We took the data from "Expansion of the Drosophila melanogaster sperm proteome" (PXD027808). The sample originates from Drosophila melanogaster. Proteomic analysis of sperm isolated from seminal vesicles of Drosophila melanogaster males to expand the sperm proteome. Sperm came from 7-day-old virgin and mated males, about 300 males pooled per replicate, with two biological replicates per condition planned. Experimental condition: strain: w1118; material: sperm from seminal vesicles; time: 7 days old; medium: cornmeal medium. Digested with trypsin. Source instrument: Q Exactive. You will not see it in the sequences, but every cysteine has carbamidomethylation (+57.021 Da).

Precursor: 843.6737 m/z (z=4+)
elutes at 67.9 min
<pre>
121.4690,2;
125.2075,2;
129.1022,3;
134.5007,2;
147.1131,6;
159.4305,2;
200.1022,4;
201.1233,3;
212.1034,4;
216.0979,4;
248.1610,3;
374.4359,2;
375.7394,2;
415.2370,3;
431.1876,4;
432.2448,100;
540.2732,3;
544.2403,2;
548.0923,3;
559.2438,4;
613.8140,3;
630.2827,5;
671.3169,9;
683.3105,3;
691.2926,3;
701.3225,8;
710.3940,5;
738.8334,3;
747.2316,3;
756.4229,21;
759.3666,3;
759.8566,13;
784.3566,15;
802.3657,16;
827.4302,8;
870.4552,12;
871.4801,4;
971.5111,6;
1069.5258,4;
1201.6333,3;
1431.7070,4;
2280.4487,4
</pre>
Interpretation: SGAGSAQAATPGLSQGIGLTVAQEM(+15.99)TTNPNIPSTK (prob. 0.90)
Elemental formula: C140H235N41O53S
Monoisotopic mass: 3370.6675 Da
Explained intensity: 73%
Cleavages seen: 13 of 34
Measured neutral mass: 3370.666 Da
Stretches of unproven order: S1-A3, G4-A6, P11-L13, S14-T26, P29-I31, P32-S33
Ions assigned: 432.2448 (y(4)), 756.4229 (y(7)), 802.3657 (b(10)), 784.3566 (b(10)-H2O), 870.4552 (y(8)), 701.3225 (b(9)), 147.1131 (y(1)), 971.5111 (y(9)), 630.2827 (b(8)), 212.1034 (int(NP)), 1069.5258 (b(13)), 559.2438 (b(7)), 431.1876 (b(6)), 200.1022 (int(AQ)), 216.0979 (b(3)), 248.1610 (y(2)), 129.1022 (y(1)-H2O), 683.3105 (b(9)-H2O), 201.1233 (int(LS)), 540.2732 (int(PGLSQG))